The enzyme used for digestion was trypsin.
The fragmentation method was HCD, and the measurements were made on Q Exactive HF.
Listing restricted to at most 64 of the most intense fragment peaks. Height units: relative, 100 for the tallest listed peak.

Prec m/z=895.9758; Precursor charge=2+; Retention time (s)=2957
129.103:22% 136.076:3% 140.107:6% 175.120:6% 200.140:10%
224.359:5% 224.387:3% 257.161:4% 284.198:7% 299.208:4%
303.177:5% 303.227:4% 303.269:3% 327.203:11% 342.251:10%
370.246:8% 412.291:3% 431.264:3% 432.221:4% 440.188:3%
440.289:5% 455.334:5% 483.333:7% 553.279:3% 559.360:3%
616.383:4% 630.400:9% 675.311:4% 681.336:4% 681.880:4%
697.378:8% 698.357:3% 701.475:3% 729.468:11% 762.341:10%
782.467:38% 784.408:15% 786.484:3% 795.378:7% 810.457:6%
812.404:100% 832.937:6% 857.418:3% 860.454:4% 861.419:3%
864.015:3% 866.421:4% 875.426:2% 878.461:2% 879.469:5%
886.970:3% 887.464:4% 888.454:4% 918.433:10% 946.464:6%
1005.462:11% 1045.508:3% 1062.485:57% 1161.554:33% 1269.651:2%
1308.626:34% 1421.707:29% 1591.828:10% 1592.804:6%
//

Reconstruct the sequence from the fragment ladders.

Given a precursor m/z of 895.9758 and a charge of 2+, the neutral mass equals 1789.937 Da.

The y series is read from the C-terminus and starts from water plus a proton (19.018):
y1 175.120: +156.102 = R
y 303.177: +128.057 = maybe Q, or A + G; order not shown
y 432.221: +129.044 = E
y 675.311: +243.090 = maybe D + Q, or E + N, or G + W; order not shown
y 762.341: +87.030 = S
y 861.419: +99.078 = V
y 918.433: +57.014 = G
y 1005.462: +87.029 = S
y 1062.485: +57.023 = G
y 1161.554: +99.069 = V
y 1308.626: +147.072 = F
y 1421.707: +113.081 = L/I
y 1591.828: +170.121 = maybe A + V, or G + L/I; order not shown
MH+ exceeds the last y ion by 199.12, corresponding to maybe A + K; order not shown

b ladder as read from the N-terminus, with a proton (1.007) as the base:
b2 200.140: +199.133 = maybe A + K; order not shown
b3 257.161: +57.021 = G
b4 370.246: +113.085 = L/I
b5 483.333: +113.087 = L/I
b6 630.400: +147.067 = F
b7 729.468: +99.068 = V
b8 786.484: +57.016 = G

Combined: [gap 199.133]GLLFVGSGVS[gap 243.090]E[gap 128.057]R. These steps give only the mass of each gap. L stands for leucine or isoleucine, which have the same mass.

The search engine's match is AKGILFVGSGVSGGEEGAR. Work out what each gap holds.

199.133: AK, 199.132 by calculation
243.090: GGE, 243.086 by calculation
128.057: GA, 128.059 by calculation
Whole peptide: calculated 1789.932 Da, measured 1789.937.

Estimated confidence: 99%
Assignments: 175.120 (y1), 200.140 (b2), 257.161 (b3), 284.198 (internal GIL), 299.208 (internal KGI), 303.177 (y3), 342.251 (a4), 370.246 (b4), 412.291 (internal KGIL), 431.264 (internal GILF), 432.221 (y4), 455.334 (a5), 483.333 (b5), 630.400 (b6), 675.311 (y7), 701.475 (a7), 729.468 (b7), 762.341 (y8), 786.484 (b8), 860.454 (y18^2), 861.419 (y9), 886.970 (precursor-18^2), 887.464 (precursor-17^2), 918.433 (y10), 1005.462 (y11), 1062.485 (y12), 1161.554 (y13), 1308.626 (y14), 1421.707 (y15), 1591.828 (y17)